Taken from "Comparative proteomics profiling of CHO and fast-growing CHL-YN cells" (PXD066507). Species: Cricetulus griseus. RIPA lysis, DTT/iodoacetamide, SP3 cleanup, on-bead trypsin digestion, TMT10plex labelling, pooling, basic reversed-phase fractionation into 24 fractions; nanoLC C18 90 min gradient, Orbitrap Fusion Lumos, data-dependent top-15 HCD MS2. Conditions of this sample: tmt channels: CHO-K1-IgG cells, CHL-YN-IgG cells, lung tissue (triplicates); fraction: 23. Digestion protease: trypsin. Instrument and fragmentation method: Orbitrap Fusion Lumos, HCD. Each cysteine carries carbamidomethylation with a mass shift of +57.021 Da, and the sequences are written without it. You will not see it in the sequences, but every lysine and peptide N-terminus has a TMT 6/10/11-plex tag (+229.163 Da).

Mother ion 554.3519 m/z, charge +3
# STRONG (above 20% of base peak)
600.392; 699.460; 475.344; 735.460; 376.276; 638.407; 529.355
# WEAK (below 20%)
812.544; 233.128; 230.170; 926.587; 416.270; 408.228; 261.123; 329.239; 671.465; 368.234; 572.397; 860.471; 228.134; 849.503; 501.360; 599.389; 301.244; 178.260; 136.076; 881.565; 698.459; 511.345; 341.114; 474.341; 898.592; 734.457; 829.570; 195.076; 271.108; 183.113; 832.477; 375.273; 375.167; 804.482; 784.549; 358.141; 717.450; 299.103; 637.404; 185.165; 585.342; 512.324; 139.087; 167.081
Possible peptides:
1. VSLAVLNPYVK, confident, 99%
Mods: only the fixed ones; Elemental formula: C73[13C]8H135N15[15N]2O19; Calculated monoisotopic mass: 1660.0329 Da; Mass error: +0.6 ppm; Matched intensity: 91%; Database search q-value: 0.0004; Neutral mass: 1660.034 Da
Assignments: 136.076 (imm(Y)); 228.134 (int(LN)); 230.170 (cleaved tag); 233.128 (int(PY-CO)); 261.123 (int(PY)); 301.244 (a1+); 329.239 (b1+); 368.234 (y4++); 375.167 (int(NPY)); 376.276 (y1+); 416.270 (b2+); 475.344 (y2+); 501.360 (a3+); 511.345 (b3-H2O+); 529.355 (b3+); 572.397 (a4+); 600.392 (b4+); 638.407 (y3+); 671.465 (a5+); 699.460 (b5+); 717.450 (y4-H2O+); 735.460 (y4+); 784.549 (a6+); 812.544 (b6+); 832.477 (y5-NH3+); 849.503 (y5+); 898.592 (a7+); 926.587 (b7+)